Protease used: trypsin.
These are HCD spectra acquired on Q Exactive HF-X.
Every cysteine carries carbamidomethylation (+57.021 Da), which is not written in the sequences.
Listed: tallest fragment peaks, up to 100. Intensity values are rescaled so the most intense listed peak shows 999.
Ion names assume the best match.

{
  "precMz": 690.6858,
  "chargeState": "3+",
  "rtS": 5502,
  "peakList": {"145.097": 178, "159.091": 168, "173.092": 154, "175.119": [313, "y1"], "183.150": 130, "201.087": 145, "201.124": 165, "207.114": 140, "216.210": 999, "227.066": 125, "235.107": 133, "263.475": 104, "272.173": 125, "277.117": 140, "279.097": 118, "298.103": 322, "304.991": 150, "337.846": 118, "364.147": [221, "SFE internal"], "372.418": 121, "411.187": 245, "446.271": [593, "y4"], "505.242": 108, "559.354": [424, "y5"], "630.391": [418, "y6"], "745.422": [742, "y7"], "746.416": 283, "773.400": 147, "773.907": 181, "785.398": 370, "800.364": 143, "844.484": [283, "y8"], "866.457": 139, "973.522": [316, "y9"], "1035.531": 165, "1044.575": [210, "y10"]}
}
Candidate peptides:
- VSFELADYTAEVDALGTLR (90%)
Elemental formula: C92H144N22O32
Monoisotopic mass: 2069.0317 Da
Share of listed intensity explained: 40%
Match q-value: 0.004
Observed mass: 2069.036 Da
Stretches of unproven order: V1-T9, G16-L18